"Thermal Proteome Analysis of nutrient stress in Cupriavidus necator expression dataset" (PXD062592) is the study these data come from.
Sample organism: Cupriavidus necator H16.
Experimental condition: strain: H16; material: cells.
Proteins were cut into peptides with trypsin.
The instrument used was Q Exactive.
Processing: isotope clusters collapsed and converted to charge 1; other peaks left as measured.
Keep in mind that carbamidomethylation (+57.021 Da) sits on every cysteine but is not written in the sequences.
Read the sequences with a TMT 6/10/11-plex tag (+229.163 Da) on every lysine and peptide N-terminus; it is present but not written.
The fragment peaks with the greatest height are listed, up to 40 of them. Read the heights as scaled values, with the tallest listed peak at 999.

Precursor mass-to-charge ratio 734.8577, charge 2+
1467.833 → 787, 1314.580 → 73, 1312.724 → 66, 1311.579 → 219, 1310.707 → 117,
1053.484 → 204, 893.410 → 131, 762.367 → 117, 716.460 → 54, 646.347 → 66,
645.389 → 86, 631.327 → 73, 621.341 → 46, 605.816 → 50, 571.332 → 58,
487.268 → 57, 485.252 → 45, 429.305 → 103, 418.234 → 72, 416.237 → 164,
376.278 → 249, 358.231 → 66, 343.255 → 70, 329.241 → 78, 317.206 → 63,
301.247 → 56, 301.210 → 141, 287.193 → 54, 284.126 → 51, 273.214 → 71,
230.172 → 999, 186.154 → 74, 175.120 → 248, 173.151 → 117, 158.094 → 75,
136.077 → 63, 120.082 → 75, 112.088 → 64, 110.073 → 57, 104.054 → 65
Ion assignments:
175.120 y1
1053.484 y10
301.210 b1
416.237 b2
631.327 b5
762.367 b6
893.410 b7
158.094 y1-NH3
273.214 a1
104.054 imm(M)
112.088 imm(R-NH3)
230.172 intact tag
Shortlist:
1. ADGTGMMINSSR [near certain, 99%]
Monoisotopic mass: 1467.7013 Da
Error: -0.3 ppm
Explained intensity: 44%
Protein's organism: Cupriavidus necator
Specificity: one end was not made by the enzyme
Residues whose order the peaks leave open: G3-G5, I8-S11